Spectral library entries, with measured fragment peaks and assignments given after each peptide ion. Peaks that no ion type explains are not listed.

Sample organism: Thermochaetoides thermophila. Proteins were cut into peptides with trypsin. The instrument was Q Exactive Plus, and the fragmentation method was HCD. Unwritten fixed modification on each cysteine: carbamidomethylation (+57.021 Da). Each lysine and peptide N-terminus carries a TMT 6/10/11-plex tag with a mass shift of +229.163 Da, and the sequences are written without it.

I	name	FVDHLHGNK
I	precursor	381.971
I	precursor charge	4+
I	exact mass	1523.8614
110.071;90 imm. H
120.080;10 imm. F
195.087;4 int(HG)
223.155;11 int(HL-CO)
225.098;4 int(DH-CO)
230.169;100 tag ion
251.150;16 int(HL)
253.092;16 int(DH)
326.849;10 b6+++
342.702;18 y4++
345.857;3 b7+++
349.243;18 a1
364.699;14 b4++
366.176;9 int(DHL)
376.275;49 y1
377.237;58 b1
467.775;4 y6++
473.291;9 y2-NH3
476.305;19 b2
490.317;16 y2
530.312;3 y3-NH3
547.339;35 y3
591.333;67 b3
684.398;15 y4
700.398;6 a4
710.381;6 b4-H2O
728.392;23 b4
841.473;8 b5
Probability correct: 0.99

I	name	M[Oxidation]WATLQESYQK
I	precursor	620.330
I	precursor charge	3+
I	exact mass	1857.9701
101.071;4 imm. Q
136.075;41 imm. Y
230.113;18 int(QE-CO)
230.169;29 tag ion
242.149;13 int(LQ)
244.156;6 y2-NH3++
258.108;12 int(QE)
376.275;84 y1
377.205;9 b1
486.325;6 y2-H2O
487.306;27 y2-NH3
497.263;4 y6-H2O++
504.333;100 y2
563.283;15 b2
570.323;11 b3-CH4SO
634.321;37 b3
667.397;54 y3
671.370;25 b4-CH4SO
717.358;49 b4-H2O
735.368;93 b4
754.428;64 y4
784.453;16 b5-CH4SO
820.458;7 a5
830.443;13 b5-H2O
848.453;45 b5
865.463;14 y5-H2O
883.471;42 y5
912.515;12 b6-CH4SO
976.507;20 b6
994.502;9 y6-NH3
1011.531;10 y6
1041.556;6 b7-CH4SO
1105.552;7 b7
1174.574;9 b8-H2O
Probability correct: 0.99

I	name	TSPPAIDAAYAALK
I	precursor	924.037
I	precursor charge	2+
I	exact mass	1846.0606
136.075;17 imm. Y
169.097;7 int(PA)
230.169;100 tag ion
266.149;11 int(PPA)
303.222;10 a1
331.217;53 b1
376.274;79 y1
379.232;7 int(PPAI)
390.254;18 a2
400.239;10 b2-H2O
418.249;71 b2
489.359;28 y2
494.260;7 int(PPAID)
560.396;31 y3
631.433;26 y4
655.399;7 a5
683.392;16 b5
715.415;74 y12++
794.498;32 y5
796.476;14 b6
865.533;20 y6
911.501;52 b7
915.034;25 p-H2O++
936.570;53 y7
982.538;9 b8
1051.595;30 y8
1053.578;23 b9
1216.639;16 b10
1235.718;10 y10
1287.664;19 b11
1332.767;24 y11
1358.706;19 b12
1429.821;70 y12
1471.799;16 b13
1516.852;20 y13
Probability correct: 0.99

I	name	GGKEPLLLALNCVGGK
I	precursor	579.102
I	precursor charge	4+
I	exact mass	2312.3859
133.043;6 imm. C(cam)
157.133;3 int(LA-CO)
185.128;2 int(LA)
228.133;3 int(LN)
230.169;5 tag ion
275.080;2 int(NC)
376.274;6 y1
415.759;5 b4++
433.295;11 y2
464.286;2 b5++
490.317;100 y3
512.319;3 b6-NH3++
520.827;26 b6++
577.369;51 b7++
589.385;21 y4
633.911;53 b8++
669.430;83 b9++
725.972;17 b10++
749.415;8 y5
782.993;18 b11++
863.009;4 b12++
863.455;3 y6
Probability correct: 0.99